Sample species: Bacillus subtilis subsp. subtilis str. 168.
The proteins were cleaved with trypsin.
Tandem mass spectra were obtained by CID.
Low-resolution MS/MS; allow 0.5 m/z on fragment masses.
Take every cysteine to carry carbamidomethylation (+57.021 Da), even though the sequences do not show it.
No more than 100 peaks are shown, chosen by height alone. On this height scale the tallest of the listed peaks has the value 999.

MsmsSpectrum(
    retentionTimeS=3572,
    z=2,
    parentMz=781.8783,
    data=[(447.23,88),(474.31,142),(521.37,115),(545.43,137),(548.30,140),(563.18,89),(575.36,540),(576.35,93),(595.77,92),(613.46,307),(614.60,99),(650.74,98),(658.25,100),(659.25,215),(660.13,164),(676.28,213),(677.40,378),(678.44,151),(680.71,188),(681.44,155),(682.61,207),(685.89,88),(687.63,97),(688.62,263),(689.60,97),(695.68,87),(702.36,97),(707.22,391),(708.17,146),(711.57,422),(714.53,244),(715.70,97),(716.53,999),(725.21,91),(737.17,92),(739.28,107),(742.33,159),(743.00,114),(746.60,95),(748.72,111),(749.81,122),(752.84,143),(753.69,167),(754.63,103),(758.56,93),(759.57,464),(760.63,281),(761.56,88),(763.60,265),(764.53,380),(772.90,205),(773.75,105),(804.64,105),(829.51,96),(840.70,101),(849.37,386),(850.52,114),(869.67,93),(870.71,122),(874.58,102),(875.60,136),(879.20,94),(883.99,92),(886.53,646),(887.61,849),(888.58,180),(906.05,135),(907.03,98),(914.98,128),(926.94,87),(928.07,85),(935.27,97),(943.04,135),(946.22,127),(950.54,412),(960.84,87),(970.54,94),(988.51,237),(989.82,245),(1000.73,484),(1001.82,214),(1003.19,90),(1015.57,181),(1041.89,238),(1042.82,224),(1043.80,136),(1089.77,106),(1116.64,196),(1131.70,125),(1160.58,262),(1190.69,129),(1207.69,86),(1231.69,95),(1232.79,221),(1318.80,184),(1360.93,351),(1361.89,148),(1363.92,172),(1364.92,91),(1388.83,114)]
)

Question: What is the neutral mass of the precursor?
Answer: A neutral mass of 1561.742 Da follows from (m/z − 1.00728) × 2.

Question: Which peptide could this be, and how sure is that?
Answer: AFDLTEGDTPIAEAL
Estimated probability: 0.99
Next best: none

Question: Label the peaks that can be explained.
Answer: 447.23 (b4); 548.30 (b5); 613.46 (y6); 614.60 (y6 M+1); 677.40 (b6); 678.44 (b6 M+1); 714.53 (y7); 715.70 (y7 M+1); 772.90 (precursor-H2O++); 829.51 (y8); 849.37 (b8); 850.52 (b8 M+1); 886.53 (y9); 950.54 (b9); 1015.57 (y10); 1116.64 (y11); 1160.58 (b11); 1231.69 (b12)

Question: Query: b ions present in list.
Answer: b4, b5, b6, b8, b9, b11 and b12.